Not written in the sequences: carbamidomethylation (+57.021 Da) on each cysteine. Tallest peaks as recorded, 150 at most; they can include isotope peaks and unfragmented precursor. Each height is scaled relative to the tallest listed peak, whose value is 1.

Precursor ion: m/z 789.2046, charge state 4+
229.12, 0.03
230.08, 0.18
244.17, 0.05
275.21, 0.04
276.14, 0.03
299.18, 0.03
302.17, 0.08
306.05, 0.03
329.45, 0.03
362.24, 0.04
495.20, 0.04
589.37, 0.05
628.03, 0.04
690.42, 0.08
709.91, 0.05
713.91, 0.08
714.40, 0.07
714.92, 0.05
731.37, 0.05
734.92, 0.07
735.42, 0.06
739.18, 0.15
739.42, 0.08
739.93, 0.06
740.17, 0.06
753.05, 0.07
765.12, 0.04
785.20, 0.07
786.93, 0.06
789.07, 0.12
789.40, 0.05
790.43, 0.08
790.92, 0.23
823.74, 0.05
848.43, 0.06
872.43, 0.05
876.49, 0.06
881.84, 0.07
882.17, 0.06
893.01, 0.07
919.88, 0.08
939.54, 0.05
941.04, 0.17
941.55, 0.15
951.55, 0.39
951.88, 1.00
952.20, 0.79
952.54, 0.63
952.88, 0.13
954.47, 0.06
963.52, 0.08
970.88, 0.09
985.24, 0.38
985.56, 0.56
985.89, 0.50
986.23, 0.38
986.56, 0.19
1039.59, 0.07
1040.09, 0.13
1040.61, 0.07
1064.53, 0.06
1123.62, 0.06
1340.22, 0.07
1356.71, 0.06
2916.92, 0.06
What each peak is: y2 +KK (275.21); y3 +S (362.24); y5 +NI (589.37); y6 +T (690.42); y7 +W (876.49); y8 +S (963.52); y18 3+ (714.40); y25 3+ (951.55); y25 4+ (713.91); y26 3+ +T (985.24); b3 +SIT (302.17); b19 2+ (1039.59); b24 2+ (1340.22); y25 3+ isotope (951.88); y25 3+ 2nd isotope (952.20); y25 3+ 3rd isotope (952.54); b19 2+ isotope (1040.09)
Likeliest peptide: SITPLMLSGIIRRQPVSLDLSWTNISKK
Match probability: 0.90
Modified residues: none
Formula: C141H241N39O40S
Error: +4.7 ppm
Protein: Lysine-specific demethylase 2B (KDM2B, Q8NHM5)
Organism: Homo sapiens
Measured neutral mass: 3152.789 Da
Stretches of unproven order: S1-I2, P4-I10, I11-D19

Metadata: Sample source (organism): Homo sapiens. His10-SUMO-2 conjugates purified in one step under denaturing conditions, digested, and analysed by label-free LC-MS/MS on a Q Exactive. Sample conditions: strain: U2OS; treatment: untreated; time: 0 h; extract: His10-SUMO-2 conjugate purification (denaturing). Digestion of the proteins employed trypsin. Acquired with HCD fragmentation.